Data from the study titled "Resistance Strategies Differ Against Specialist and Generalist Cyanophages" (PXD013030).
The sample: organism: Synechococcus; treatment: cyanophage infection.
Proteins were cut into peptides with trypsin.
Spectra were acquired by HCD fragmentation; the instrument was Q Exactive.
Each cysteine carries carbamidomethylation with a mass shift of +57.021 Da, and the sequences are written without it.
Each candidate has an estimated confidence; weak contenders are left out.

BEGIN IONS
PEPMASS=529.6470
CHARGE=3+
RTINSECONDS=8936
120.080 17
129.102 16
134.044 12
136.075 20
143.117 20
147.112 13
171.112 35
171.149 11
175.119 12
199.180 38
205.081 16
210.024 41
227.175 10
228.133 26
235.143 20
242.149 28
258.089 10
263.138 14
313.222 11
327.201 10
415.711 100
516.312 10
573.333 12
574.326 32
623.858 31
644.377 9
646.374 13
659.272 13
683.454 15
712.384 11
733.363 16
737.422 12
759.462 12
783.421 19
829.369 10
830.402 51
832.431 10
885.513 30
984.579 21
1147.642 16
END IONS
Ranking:
1) LGAVVYVSDIRPAVK (0.99)
Mods: none
Matched intensity: 39%
Bonds covered: 9 of 14
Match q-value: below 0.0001
Observed mass: 1585.919 Da
Order taken from the database: S8-D9, I10-V14
Fragment annotation:
129.10,y1-H2O
136.08,imm Y
143.12,a2
147.11,y1
171.11,b2
228.13,GAV internal
242.15,b3
327.20,GAVV internal
574.33,y10^2+
623.86,y11^2+
683.45,y6
737.42,y14^2+
885.51,y8
984.58,y9
1147.64,y10